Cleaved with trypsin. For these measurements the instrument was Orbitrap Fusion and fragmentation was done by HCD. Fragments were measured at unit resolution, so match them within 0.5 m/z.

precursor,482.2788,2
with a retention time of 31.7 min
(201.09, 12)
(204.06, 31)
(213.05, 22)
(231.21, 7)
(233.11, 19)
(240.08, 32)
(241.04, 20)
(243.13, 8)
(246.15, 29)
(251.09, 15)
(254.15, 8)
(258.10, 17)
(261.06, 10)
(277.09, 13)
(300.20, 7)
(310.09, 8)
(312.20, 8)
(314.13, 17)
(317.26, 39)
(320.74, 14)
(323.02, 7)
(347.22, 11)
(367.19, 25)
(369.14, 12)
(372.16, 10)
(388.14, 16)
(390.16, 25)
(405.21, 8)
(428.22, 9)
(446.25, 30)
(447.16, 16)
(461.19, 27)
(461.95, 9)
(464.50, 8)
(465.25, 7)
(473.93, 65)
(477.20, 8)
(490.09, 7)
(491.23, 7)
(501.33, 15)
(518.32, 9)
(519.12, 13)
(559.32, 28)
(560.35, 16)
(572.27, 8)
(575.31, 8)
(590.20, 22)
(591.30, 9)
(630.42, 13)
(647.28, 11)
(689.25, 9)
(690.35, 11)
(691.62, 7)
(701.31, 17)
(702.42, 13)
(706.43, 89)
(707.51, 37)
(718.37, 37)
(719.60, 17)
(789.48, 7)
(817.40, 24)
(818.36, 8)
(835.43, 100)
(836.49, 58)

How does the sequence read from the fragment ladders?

The precursor sits at m/z 482.2788 with charge 2+, so the neutral mass is 962.543 Da.

y series, C-terminal end first, starting from the mass of water plus a proton (19.018):
y2 246.15: +227.13 = possibly A + R, or K/Q + V, or L/I + N
y3 317.26: +71.11 = A
y4 446.25: +128.99 = E
y5 559.32: +113.07 = L/I
y6 706.43: +147.11 = F
y7 835.43: +129.00 = E
Last y ion to MH+: 128.12 = K/Q

b series read N-terminus first; origin at a proton (1.007):
b2 258.10: +257.09 = possibly A + W, or E + K/Q, or R + T
b3 405.21: +147.11 = F
b4 518.32: +113.11 = L/I
b5 647.28: +128.96 = E
b6 718.37: +71.09 = A
b7 817.40: +99.03 = V
From the last b ion to the whole peptide (MH+, less water): 128.14 = K/Q

The matched peptide reads KEFIEAVK and has a calculated mass of 962.544 Da. Caveat: nothing in these steps tells L from I or K from Q.

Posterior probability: 0.99
Annotation:
mz,ion
246.15,y_2
317.26,y_3
446.25,y_4
559.32,y_5
706.43,y_6
835.43,y_7
258.10,b_2
405.21,b_3
518.32,b_4
647.28,b_5
718.37,b_6
817.40,b_7
300.20,y_3-NH3
428.22,y_4-H2O
240.08,b_2-H2O
388.14,b_3-NH3
701.31,b_6-NH3
789.48,a_7
707.51,y_6 M+1
836.49,y_7 M+1